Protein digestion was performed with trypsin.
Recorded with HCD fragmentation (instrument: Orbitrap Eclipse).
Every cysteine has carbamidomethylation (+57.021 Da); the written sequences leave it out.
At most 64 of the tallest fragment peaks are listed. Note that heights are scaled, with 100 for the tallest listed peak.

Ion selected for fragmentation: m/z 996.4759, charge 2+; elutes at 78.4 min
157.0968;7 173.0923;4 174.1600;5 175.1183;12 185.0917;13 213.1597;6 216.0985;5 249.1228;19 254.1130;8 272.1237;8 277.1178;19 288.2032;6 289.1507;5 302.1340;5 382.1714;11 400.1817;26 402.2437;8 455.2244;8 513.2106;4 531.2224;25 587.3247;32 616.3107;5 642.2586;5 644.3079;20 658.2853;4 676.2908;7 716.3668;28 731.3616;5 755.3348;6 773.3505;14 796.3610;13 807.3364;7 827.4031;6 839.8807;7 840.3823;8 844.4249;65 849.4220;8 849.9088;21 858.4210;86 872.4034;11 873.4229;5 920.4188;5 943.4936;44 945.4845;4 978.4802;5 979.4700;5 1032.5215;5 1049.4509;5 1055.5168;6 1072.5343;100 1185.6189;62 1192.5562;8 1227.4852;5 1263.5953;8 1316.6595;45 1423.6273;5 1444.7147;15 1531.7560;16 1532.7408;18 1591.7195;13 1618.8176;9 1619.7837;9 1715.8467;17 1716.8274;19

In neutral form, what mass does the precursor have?
Using (m/z − 1.00728) × 2, the mass is 1990.937 Da.

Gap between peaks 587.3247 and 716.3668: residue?
Delta = 129.0421; match: glutamate (E) (residue mass 129.0426).

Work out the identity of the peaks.
175.1183 y(1), 288.2032 y(2), 402.2437 y(3), 587.3247 y(5), 716.3668 y(6), 844.4249 y(7), 943.4936 y(8), 1072.5343 y(9), 1185.6189 y(10), 1316.6595 y(11), 1444.7147 y(12), 1531.7560 y(13), 1715.8467 y(15), 858.4210 y(15) 2+, 277.1178 b(2), 676.2908 b(6), 807.3364 b(7), 920.4188 b(8), 1049.4509 b(9), 827.4031 y(7)-NH3, 1055.5168 y(9)-NH3, 849.4220 y(15)-H2O 2+, 849.9088 y(15)-NH3 2+, 658.2853 b(6)-H2O, 249.1228 a(2), 157.0968 int PS-CO, 185.0917 int PS, 216.0985 int SQ, 254.1130 int PSS-H2O, 272.1237 int PSS, 400.1817 int PSSQ, 531.2224 int PSSQM, 644.3079 int PSSQMI

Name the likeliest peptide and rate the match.
1. FEPSSQMIEVQEGQNLR	99%

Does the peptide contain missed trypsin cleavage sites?
Zero.

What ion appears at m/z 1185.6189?
m/z 1185.6189 is identified as y(10), representing the last 10 residues (IEVQEGQNLR), charge 1+.

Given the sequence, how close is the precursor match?
The m/z calculates to 996.4782, so the error is -2.3 ppm.